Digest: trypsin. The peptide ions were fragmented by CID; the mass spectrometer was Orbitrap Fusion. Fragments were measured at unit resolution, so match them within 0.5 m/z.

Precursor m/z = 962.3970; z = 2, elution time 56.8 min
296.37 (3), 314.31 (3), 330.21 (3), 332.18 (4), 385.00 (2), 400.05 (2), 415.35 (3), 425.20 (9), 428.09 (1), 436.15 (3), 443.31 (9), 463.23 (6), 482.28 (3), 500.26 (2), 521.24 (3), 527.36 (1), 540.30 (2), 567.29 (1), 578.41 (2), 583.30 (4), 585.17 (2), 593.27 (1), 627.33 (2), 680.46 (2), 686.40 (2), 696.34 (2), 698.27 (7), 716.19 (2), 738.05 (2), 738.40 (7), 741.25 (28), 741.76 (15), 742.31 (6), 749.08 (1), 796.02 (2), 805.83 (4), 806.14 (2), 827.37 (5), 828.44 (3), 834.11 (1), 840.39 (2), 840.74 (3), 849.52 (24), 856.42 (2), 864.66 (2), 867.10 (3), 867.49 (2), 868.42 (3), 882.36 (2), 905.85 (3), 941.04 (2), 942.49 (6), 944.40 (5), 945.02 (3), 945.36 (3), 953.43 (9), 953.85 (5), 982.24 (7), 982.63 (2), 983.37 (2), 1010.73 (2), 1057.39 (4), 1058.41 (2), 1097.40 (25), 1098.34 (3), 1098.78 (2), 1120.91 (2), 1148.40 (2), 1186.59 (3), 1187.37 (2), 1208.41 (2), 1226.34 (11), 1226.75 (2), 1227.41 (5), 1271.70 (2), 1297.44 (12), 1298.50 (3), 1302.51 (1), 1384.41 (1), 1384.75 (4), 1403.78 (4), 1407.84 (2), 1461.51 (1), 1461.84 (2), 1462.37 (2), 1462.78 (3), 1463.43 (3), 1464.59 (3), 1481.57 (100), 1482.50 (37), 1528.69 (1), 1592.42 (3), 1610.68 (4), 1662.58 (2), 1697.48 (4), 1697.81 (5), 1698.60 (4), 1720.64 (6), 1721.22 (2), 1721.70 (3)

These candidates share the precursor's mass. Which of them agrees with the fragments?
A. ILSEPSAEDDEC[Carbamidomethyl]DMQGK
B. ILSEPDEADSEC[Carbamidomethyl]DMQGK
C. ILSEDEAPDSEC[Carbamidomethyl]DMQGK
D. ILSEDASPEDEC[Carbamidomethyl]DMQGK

The answer is ILSEPSAEDDEC[Carbamidomethyl]DMQGK, option A.

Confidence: very strong
Marked peaks:
ion	m/z
y3	332.18
y4	463.23
y6	738.40
y9	1097.40
y10	1226.34
y11	1297.44
y13	1481.57
y13^2	741.25
y14	1610.68
y14^2	805.83
y15^2	849.52
y16^2	905.85
b4	443.31
b5	540.30
b6	627.33
b7	698.27
b8	827.37
b9	942.49
b10	1057.39
b11	1186.59
b15	1720.64
y10-H2O	1208.41
y13-NH3	1464.59
b4-H2O	425.20
a4	415.35
precursor-H2O^2	953.43
b8 isotope	828.44
b10 isotope	1058.41
y9 isotope	1098.34
y11 isotope	1298.50
y13 isotope	1482.50